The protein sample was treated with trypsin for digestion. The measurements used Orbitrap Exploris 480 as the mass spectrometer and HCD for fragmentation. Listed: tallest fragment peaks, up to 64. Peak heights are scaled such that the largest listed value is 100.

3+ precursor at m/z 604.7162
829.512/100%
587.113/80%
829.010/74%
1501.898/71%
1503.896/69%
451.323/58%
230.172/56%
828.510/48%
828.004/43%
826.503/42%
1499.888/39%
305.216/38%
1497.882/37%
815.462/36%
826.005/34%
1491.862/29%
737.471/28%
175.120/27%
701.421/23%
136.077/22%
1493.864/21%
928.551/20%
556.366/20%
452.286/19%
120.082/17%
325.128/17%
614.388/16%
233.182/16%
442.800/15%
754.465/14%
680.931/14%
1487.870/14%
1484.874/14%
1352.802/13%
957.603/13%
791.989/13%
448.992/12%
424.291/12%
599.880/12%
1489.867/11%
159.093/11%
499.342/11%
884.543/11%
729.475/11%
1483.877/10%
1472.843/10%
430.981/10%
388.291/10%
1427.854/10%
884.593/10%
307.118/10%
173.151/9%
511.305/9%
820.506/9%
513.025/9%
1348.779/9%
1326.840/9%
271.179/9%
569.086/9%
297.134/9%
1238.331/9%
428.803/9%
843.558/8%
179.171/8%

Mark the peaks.
- F immonium, 120.082
- Y immonium, 136.077
- cleaved tag, 305.216
- a1+, 424.291
- b2++, 442.800
- y1+, 451.323
- b1+, 452.286
- b3++, 499.342
- b4++, 556.366
- b5++, 599.880
- y2+, 614.388
- y6++, 680.931
- y3+, 701.421
- y4+, 815.462
- b2+, 884.593
- y5+, 928.551

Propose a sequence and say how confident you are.
#1 [TMTpro]-FK[TMTpro]LNSYK[TMTpro] (99%)